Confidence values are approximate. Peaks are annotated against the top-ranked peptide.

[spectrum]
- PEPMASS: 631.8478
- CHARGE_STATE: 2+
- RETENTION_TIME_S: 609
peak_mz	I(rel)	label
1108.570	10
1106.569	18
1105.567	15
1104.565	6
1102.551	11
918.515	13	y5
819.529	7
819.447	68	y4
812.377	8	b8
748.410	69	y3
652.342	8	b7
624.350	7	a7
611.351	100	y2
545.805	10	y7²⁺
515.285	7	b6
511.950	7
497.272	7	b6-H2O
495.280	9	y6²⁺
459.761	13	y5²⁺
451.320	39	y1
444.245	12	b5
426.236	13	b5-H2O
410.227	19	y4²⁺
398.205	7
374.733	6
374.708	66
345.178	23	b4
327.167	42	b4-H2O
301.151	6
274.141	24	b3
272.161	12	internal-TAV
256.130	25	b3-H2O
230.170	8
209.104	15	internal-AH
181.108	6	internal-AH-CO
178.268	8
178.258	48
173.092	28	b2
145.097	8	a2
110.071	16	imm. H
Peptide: TATAVAHC(cam)K(tmtpro)
Confidence: high
Modified residues: carbamidomethylation on C8 and a TMTpro tag on K9; Chemical formula: C47[13C]7H92N14[15N]2O16S; Precursor mass error: +2.9 ppm; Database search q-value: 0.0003; Protein match: Small ribosomal subunit protein uS9 (Rps16, P14131); Position in protein: 18-26; Precursor neutral mass: 1261.681 Da; Order not fixed by the main ion series: T1-A2

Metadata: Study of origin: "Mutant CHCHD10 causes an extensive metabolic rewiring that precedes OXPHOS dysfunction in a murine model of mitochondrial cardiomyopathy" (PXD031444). Sample source (organism): Mus musculus. Conditions of this sample: material: heart. Proteolytic enzyme: trypsin. Tandem mass spectra were obtained on Orbitrap Fusion Lumos by means of HCD fragmentation.